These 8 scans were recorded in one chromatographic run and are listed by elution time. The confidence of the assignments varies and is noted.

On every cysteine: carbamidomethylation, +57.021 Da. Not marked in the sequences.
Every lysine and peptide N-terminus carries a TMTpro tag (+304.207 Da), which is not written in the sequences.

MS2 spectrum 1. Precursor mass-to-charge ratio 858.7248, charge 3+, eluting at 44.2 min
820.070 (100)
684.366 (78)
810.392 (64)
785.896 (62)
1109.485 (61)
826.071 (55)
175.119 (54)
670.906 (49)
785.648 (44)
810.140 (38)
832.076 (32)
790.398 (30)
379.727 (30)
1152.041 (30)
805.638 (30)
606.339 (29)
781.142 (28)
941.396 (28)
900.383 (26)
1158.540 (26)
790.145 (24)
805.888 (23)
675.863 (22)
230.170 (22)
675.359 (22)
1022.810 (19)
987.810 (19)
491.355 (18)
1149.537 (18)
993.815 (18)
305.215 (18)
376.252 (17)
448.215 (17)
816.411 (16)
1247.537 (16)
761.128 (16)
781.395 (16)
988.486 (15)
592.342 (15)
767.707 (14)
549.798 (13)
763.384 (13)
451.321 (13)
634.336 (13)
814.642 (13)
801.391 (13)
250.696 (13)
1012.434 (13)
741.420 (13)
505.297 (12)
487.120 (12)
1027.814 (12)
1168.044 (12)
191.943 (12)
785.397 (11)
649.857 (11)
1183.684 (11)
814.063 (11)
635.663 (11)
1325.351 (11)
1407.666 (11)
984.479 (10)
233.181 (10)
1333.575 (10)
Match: ARPEPGEGLSS[Phospho]PAGGSYETGDR
Probability correct: 90%
Fragment assignments:
| m/z | ion |
|---|---|
| 684.366 | b11-H3PO4++ |
| 1109.485 | y11+ |
| 826.071 | prec-H3PO4+++ |
| 175.119 | y1+ |
| 379.727 | b4++ |
| 606.339 | b9++ |
| 941.396 | y9+ |
| 305.215 | cleaved tag |
| 376.252 | b1+ |
| 448.215 | y4+ |
| 549.798 | b8++ |
| 1012.434 | y10+ |
| 741.420 | b4-NH3+ |
| 649.857 | b10++ |

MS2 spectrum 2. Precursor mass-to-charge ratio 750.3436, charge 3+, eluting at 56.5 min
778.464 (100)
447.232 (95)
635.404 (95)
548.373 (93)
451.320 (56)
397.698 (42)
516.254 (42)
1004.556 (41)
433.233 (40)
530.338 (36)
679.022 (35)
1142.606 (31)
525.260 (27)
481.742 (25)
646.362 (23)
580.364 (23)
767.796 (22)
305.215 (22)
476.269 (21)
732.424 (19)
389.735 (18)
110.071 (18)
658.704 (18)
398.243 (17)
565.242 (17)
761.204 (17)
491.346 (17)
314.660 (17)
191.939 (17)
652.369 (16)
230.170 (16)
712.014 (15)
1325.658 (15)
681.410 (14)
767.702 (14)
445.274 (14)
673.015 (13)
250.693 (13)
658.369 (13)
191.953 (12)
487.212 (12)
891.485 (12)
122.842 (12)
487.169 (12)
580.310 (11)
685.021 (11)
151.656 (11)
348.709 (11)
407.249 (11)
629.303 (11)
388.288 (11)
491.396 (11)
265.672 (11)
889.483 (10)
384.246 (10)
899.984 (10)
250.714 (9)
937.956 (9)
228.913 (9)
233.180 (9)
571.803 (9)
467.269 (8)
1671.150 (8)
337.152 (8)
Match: RS[Phospho]PS[Phospho]VSS[Phospho]PEPTEK
Probability correct: 80%
Next best: RS[Phospho]PS[Phospho]VS[Phospho]SPEPTEK, probability 15%
Fragment assignments (first sequence):
| m/z | ion |
|---|---|
| 778.464 | y4+ |
| 447.232 | b5-H3PO4++ |
| 451.320 | y1+ |
| 397.698 | b4-H3PO4++ |
| 1004.556 | y6+ |
| 530.338 | b2-H3PO4+ |
| 580.364 | y2+ |
| 305.215 | cleaved tag |
| 389.735 | y4++ |
| 314.660 | b2++ |
| 681.410 | y3+ |
| 487.212 | b5-H2O++ |
| 265.672 | b2-H3PO4++ |

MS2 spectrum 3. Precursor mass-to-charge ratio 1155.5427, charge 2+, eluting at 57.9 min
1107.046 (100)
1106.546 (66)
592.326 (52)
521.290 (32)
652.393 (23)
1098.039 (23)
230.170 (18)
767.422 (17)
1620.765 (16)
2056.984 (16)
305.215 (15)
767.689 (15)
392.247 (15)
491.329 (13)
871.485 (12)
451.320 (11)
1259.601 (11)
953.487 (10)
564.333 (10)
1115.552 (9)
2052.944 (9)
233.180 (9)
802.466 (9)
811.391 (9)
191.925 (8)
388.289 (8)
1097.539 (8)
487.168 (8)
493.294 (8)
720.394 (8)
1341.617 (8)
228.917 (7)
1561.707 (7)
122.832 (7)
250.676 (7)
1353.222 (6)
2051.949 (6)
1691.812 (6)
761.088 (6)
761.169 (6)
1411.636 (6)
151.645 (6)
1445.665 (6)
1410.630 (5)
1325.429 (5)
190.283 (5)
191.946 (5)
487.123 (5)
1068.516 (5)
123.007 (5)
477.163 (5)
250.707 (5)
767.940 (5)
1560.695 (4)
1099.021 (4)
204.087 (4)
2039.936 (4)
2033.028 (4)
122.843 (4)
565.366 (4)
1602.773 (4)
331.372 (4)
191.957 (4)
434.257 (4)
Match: SEAPLS[Phospho]GSEDADDSNK
Probability correct: 95%
Fragment assignments:
| m/z | ion |
|---|---|
| 1107.046 | prec-H3PO4++ iso1 |
| 1106.546 | prec-H3PO4++ |
| 592.326 | b3+ |
| 521.290 | b2+ |
| 652.393 | y3+ |
| 767.422 | y4+ |
| 1620.765 | y13-H3PO4+ |
| 305.215 | cleaved tag |
| 392.247 | b1+ |
| 871.485 | b6-H3PO4+ |
| 451.320 | y1+ |
| 1259.601 | b10-H3PO4+ |
| 953.487 | y6+ |
| 564.333 | a3+ |
| 802.466 | b5+ |
| 493.294 | a2+ |
| 1341.617 | y10+ |
| 1561.707 | b13-H3PO4+ iso1 |
| 1691.812 | y14-H3PO4+ |
| 1445.665 | b12-H3PO4+ |
| 1068.516 | y7+ |
| 1560.695 | b13-H3PO4+ |
| 565.366 | y2+ |

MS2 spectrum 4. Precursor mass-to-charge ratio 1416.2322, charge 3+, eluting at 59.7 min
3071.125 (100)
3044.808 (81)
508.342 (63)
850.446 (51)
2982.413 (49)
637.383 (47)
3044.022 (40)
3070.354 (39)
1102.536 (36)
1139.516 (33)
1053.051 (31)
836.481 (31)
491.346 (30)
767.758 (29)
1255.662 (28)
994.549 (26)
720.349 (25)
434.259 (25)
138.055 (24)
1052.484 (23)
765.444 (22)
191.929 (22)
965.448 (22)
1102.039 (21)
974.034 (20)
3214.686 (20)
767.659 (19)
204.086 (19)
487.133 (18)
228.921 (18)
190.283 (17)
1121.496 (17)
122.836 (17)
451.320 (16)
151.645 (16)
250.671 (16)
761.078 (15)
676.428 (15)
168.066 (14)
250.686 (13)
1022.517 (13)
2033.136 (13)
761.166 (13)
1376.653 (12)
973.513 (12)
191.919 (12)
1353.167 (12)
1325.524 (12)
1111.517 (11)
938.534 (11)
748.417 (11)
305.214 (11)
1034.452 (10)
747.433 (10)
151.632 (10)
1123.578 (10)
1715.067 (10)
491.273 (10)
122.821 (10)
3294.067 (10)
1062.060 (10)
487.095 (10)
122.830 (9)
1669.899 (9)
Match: EGGGDSSASSPT[Phospho]EEEQEQGEM[Oxidation]SACS[Phospho]DEGTAQEGK with an M+1 precursor
Probability correct: 30%
Next best: EGGGDSSASSPTEEEQEQGEM[Oxidation]S[Phospho]ACS[Phospho]DEGTAQEGK with an M+1 precursor, probability 25%; EGGGDSSASSPT[Phospho]EEEQEQGEM[Oxidation]S[Phospho]ACSDEGTAQEGK with an M+1 precursor, probability 15%; EGGGDSSASS[Phospho]PTEEEQEQGEM[Oxidation]SACS[Phospho]DEGTAQEGK with an M+1 precursor, probability 10%; none of these, probability 20%
Fragment assignments (first sequence):
| m/z | ion |
|---|---|
| 508.342 | y2+ |
| 637.383 | y3+ |
| 1139.516 | b10+ |
| 836.481 | y5+ |
| 994.549 | y7+ |
| 720.349 | b5+ |
| 434.259 | b1+ |
| 1052.484 | b9+ |
| 765.444 | y4+ |
| 965.448 | b8+ |
| 1121.496 | b10-H2O+ |
| 451.320 | y1+ |
| 1111.517 | a10+ |
| 748.417 | y4-NH3+ |
| 305.214 | cleaved tag |
| 747.433 | y4-H2O+ |

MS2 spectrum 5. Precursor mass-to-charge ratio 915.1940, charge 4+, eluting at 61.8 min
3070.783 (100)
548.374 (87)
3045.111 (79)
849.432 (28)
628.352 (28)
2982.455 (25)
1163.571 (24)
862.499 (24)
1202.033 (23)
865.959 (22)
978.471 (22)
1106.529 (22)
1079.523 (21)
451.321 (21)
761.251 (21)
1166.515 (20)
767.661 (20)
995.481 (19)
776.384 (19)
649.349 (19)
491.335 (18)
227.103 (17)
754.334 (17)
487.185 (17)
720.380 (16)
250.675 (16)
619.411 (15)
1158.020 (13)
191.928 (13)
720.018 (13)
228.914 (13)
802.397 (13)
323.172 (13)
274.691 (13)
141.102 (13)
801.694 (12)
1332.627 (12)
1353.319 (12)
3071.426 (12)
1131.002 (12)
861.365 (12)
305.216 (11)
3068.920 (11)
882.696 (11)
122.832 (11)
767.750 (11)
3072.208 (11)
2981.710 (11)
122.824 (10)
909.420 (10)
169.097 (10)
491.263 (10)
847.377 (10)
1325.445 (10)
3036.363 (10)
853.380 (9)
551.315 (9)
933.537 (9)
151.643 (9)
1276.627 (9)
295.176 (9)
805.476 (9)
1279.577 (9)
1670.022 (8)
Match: SEGAAEEQPEPAPAPEQEAAAPGPAAGGEAPK and a calcium ion in place of two protons (+37.947 Da), position not fixed by the fragments
Probability correct: 90%
Fragment assignments:
| m/z | ion |
|---|---|
| 548.374 | y2+ |
| 849.432 | b6+ |
| 628.352 | y11++ |
| 1163.571 | y22++ |
| 862.499 | y6+ |
| 978.471 | b7+ |
| 1106.529 | b8+ |
| 1079.523 | y20++ |
| 451.321 | y1+ |
| 995.481 | y18++ |
| 649.349 | b4+ |
| 720.380 | b5+ |
| 619.411 | y3+ |
| 323.172 | int APGP |
| 274.691 | y2++ |
| 1332.627 | b10+ |
| 305.216 | cleaved tag |
| 551.315 | y9++ |
| 933.537 | y7+ |
| 1276.627 | y24++ |
| 805.476 | y5+ |

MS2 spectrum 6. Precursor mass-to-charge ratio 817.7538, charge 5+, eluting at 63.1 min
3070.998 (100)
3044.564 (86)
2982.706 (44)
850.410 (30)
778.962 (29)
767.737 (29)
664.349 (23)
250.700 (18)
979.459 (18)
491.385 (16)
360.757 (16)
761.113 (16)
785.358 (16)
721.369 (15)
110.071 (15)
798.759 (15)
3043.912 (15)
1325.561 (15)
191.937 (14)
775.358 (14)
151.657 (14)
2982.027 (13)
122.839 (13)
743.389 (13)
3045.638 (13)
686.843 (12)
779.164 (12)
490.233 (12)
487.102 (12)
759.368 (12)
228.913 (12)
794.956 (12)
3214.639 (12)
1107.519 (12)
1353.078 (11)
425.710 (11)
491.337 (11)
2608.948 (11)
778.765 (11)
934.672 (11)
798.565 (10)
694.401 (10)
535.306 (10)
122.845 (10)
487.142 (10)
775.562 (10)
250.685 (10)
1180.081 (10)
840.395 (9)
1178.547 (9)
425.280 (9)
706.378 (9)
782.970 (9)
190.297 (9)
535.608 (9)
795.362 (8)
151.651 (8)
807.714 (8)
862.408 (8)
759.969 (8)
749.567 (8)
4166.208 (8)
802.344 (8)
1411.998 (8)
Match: ETEGEEQAQYM[Oxidation]HVGS[Phospho]CQHLS[Phospho]S[Phospho]SAEELRK
Probability correct: 35%
Next best: ETEGEEQAQY[Phospho]M[Oxidation]HVGSCQHLS[Phospho]S[Phospho]SAEELRK, probability 15%; ETEGEEQAQYM[Oxidation]HVGS[Phospho]CQHLSS[Phospho]S[Phospho]AEELRK, probability 15%; ETEGEEQAQYM[Oxidation]HVGS[Phospho]CQHLS[Phospho]SS[Phospho]AEELRK, probability 10%; none of these, probability 25%
Fragment assignments (first sequence):
| m/z | ion |
|---|---|
| 850.410 | b5+ |
| 664.349 | b3+ |
| 979.459 | b6+ |
| 360.757 | y3++ |
| 721.369 | b4+ |
| 110.071 | imm. H |
| 743.389 | y10-H3PO4++ |
| 686.843 | y9-H3PO4++ |
| 1107.519 | b7+ |
| 535.306 | b2+ |
| 1178.547 | b8+ |
| 425.280 | y4++ |

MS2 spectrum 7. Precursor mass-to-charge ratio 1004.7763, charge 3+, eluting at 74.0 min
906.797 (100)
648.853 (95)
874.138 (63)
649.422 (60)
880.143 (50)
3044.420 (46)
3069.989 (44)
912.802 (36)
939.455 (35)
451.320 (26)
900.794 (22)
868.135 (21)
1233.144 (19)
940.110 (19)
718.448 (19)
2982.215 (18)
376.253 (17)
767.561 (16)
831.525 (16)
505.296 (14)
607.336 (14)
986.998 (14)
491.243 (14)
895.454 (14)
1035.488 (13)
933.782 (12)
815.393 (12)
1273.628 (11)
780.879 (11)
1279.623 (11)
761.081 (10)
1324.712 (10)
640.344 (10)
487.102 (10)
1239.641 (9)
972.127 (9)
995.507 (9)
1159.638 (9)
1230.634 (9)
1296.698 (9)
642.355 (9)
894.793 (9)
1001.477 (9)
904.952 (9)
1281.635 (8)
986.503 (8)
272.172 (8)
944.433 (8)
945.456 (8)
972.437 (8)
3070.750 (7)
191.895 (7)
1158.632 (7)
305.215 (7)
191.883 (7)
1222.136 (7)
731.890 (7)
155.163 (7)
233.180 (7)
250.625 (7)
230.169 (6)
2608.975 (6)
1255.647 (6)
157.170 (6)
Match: AEHGSGLTRT[Phospho]PS[Phospho]S[Phospho]EEIS[Phospho]PTK
Probability correct: 98%
Fragment assignments:
| m/z | ion |
|---|---|
| 648.853 | b10-H3PO4++ |
| 649.422 | y3+ |
| 451.320 | y1+ |
| 718.448 | y4-H3PO4+ |
| 376.253 | b1+ |
| 831.525 | y5-H3PO4+ |
| 505.296 | b2+ |
| 607.336 | b9++ |
| 780.879 | b12-H3PO4++ |
| 1296.698 | b10-H3PO4+ |
| 642.355 | b3+ |
| 305.215 | cleaved tag |

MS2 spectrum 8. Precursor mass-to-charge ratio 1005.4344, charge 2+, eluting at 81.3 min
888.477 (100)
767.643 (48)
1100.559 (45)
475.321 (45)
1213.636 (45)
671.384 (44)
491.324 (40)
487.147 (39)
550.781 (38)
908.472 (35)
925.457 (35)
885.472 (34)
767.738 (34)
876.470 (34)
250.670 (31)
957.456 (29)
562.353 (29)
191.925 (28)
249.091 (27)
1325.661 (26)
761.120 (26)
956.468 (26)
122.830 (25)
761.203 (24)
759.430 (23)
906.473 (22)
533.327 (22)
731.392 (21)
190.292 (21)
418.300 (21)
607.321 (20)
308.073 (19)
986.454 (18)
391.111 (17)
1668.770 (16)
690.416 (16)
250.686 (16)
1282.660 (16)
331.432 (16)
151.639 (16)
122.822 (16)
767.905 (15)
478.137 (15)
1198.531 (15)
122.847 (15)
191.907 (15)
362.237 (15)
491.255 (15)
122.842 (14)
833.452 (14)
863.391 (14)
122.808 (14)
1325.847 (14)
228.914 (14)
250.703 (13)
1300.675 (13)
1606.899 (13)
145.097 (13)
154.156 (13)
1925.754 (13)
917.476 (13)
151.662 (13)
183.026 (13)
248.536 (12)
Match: GISQS[Phospho]EPDLSCM[Oxidation]TAN
Probability correct: 99%
Fragment assignments:
| m/z | ion |
|---|---|
| 888.477 | b6-H3PO4+ |
| 1100.559 | b8-H3PO4+ |
| 475.321 | b2+ |
| 1213.636 | b9-H3PO4+ |
| 562.353 | b3+ |
| 759.430 | b5-H3PO4+ |
| 986.454 | b6+ |
| 690.416 | b4+ |
| 1198.531 | b8+ |
| 362.237 | b1+ |
| 1300.675 | b10-H3PO4+ |

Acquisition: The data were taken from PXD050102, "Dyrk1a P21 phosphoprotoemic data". Taxon: Mus musculus. Sample details: material: whole brain; time: postnatal day 21; extract: phosphopeptide immunoaffinity enrichment. Digestion protease: trypsin. Fragmentation was carried out by HCD, with Orbitrap Fusion as the instrument.